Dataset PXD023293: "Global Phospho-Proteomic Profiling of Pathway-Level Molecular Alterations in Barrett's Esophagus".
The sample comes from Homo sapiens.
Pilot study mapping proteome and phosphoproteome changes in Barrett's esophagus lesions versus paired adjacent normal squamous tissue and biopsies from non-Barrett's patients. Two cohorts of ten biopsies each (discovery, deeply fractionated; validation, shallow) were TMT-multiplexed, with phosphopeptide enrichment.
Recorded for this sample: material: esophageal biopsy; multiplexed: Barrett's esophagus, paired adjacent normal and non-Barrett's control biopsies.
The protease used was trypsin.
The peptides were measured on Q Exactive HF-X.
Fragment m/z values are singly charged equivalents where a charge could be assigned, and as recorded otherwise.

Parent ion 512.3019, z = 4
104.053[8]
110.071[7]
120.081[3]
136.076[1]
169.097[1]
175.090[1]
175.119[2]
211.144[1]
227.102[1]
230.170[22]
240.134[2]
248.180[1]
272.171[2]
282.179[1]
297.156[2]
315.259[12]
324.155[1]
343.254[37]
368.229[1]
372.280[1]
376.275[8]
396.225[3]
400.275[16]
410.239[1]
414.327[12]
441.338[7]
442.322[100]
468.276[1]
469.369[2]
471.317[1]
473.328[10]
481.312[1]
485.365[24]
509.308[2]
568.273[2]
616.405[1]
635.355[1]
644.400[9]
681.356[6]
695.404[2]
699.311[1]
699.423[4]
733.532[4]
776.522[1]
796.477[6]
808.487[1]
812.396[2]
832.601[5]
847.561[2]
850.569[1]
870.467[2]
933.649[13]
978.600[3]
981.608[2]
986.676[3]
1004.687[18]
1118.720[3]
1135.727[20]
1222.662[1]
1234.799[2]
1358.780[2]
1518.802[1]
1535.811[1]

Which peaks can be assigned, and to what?
104.053 is imm. M | 211.144 is b2 | 230.170 is cleaved tag | 240.134 is internal-PAA | 282.179 is b3 | 297.156 is internal-PAAG | 376.275 is y1 | 396.225 is internal-PAAGV | 410.239 is b5 | 481.312 is a6 | 509.308 is b6 | 681.356 is b8 | 733.532 is y2 | 812.396 is b9 | 832.601 is y3 | 933.649 is y4 | 986.676 is y5-H2O | 1004.687 is y5 | 1135.727 is y6 | 1234.799 is y7

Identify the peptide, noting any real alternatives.
LPAAGVGDMVMATVK(+229.16)K(+229.16) - very strong